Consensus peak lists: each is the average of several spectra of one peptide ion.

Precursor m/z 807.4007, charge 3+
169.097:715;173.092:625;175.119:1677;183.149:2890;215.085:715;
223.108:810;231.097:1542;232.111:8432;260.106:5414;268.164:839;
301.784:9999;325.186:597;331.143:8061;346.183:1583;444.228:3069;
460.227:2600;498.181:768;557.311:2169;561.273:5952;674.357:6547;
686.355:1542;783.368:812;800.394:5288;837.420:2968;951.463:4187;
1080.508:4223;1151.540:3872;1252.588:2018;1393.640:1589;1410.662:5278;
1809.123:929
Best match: C(+57.02)VALLENPIGTTAENYLTNGNR (99%)
Chemical formula: C102H166N30O36S
Calculated monoisotopic mass: 2419.1802 Da
Intensity explained: 81%
Backbone bonds with an ion: 17 of 21
From protein: D-cysteine desulfhydrase (dcyD, P76316)
Protein positions: 95-116
Species: Escherichia coli
Stretches of unproven order: C1-V2, P8-I9, G10-T11, G20-N21
Identified fragments:
| m/z | ion |
|---|---|
| 173.092 | int TA |
| 175.119 | y1 |
| 232.111 | a2 |
| 260.106 | b2 |
| 268.164 | int PIG |
| 325.186 | int NPI |
| 331.143 | b3 |
| 346.183 | y3 |
| 444.228 | b4 |
| 460.227 | y4 |
| 557.311 | b5 |
| 561.273 | y5 |
| 674.357 | y6 |
| 686.355 | b6 |
| 783.368 | b7-17 |
| 800.394 | b7 |
| 837.420 | y7 |
| 951.463 | y8 |
| 1080.508 | y9 |
| 1151.540 | y10 |
| 1252.588 | y11 |
| 1393.640 | y13-17 |
| 1410.662 | y13 |

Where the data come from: The sample was sourced from Escherichia coli. Precursors were fragmented using HCD.